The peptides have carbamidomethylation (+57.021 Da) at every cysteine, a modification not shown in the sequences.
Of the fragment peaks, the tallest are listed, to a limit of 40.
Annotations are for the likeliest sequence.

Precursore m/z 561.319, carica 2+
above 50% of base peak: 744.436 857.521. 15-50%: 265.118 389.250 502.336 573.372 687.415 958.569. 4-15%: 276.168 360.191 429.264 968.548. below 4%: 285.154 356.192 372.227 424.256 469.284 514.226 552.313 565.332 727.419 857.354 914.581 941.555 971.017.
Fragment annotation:
b2 265.118
y2 276.168
internal LGN 285.154
internal LGNA 356.192
b3-H2O 360.191
y3-NH3 372.227
y3 389.250
y8 2+ 429.264
y4 502.336
precursor-H2O 2+ 552.313
y5 573.372
y6 687.415
y7 744.436
y8 857.521
y9 958.569
Hits:
#1 YTLGNALLTR (almost certain, 99%)
Theoretical neutral mass: 1120.6241 Da | Share of listed intensity explained: 93% | Backbone bonds with an ion: 8 of 9 | Protein: Tetratricopeptide repeat protein (MXAN_3218, Q1D7F6) | Location: 117-126 | Stretches of unproven order: T9-R10

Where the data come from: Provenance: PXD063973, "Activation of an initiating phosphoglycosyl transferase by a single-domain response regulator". The specimen is from Myxococcus xanthus DK 1622. The sample: strain: DK1622 background; material: cells. The peptides come from proteins digested with trypsin. Instrument and fragmentation method: Orbitrap Exploris 480, HCD.